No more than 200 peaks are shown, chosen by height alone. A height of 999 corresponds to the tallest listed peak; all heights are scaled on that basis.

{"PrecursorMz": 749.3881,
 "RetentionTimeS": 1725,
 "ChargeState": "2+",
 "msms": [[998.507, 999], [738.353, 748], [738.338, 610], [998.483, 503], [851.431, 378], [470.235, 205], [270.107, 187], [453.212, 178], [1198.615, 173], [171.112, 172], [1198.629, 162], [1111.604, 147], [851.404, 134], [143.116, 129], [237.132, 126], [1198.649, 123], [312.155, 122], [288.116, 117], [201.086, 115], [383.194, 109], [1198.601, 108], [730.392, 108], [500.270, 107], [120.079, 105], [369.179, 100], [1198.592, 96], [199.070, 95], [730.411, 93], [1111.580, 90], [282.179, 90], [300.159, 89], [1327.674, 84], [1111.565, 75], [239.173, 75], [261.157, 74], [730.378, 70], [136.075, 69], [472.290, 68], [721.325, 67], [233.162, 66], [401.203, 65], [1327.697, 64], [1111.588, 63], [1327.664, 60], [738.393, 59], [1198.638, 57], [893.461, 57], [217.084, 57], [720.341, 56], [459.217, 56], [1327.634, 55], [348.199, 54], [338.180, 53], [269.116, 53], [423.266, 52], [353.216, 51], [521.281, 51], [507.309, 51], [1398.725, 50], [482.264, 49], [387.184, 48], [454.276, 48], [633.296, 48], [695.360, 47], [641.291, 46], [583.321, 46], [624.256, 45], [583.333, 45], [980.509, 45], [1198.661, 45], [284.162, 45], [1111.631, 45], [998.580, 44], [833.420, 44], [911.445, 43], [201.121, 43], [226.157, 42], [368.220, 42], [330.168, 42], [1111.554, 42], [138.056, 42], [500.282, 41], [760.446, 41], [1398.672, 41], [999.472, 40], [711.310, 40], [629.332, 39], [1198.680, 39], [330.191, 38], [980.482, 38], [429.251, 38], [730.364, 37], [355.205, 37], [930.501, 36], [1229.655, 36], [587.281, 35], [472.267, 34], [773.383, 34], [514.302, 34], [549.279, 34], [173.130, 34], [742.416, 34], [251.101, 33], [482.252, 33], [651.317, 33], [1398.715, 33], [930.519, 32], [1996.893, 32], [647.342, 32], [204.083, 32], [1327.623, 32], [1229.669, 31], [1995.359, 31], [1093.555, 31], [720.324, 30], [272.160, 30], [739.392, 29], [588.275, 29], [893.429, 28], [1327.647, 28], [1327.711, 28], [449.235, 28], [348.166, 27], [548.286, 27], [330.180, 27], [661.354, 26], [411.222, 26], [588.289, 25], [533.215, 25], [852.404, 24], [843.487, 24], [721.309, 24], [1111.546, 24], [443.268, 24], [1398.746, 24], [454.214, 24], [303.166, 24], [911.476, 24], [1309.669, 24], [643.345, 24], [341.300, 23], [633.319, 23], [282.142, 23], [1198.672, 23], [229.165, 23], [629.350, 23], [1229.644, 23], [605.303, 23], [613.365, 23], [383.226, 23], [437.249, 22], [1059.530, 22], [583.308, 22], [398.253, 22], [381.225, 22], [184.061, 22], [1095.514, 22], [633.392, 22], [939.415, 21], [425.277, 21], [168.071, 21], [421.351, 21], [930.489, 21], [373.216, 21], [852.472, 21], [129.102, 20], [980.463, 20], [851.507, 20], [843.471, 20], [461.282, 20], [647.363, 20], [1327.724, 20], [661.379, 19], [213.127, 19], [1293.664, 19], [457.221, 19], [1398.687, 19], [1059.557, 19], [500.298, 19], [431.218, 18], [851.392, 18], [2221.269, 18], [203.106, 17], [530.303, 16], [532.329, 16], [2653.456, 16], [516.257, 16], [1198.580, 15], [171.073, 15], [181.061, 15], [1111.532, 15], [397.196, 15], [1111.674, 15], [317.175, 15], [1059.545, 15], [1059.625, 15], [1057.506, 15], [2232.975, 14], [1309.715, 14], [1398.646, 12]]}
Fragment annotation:
120.079	immonium F
136.075	immonium Y
143.116	a2
171.112	b2
251.101	y2-18
269.116	y2
270.107	internal-AES-18
272.160	a3
282.142	b3-18
288.116	internal-AES
300.159	b3
312.155	internal-ESL-18
330.168	internal-ESL
355.205	internal-PRT
369.179	b4-18
387.184	b4
401.203	internal-AESL
461.282	internal-SLFL
470.235	internal-PRTD
482.264	b5-18
500.270	b5
507.309	b9(2+)
624.256	y5-17
629.332	b6-18
633.296	internal-PRTDY
641.291	y5
647.342	b6
720.341	y6-18
721.325	y6-17
738.338	y6
742.416	b7-18
760.446	b7
833.420	y7-18
851.431	y7
980.482	y8-18
998.483	y8
999.472	y8+i
1093.555	y9-18
1111.580	y9
1198.615	y10
1229.655	b11
1309.669	y11-18
1327.664	y11
1398.672	y12
Best match: VAESLFLPRTDYS, 99%
Modifications: none | Calculated mass: 1496.7511 Da | Precursor error: +7.0 ppm | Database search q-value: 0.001 | Species: Homo sapiens | Residues whose order the peaks leave open: T10-D11, Y12-S13

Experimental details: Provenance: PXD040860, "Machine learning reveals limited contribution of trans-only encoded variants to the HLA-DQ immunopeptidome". Species: Homo sapiens. Digestion: none; peptides measured without protease treatment. The measurements were made on TripleTOF 5600.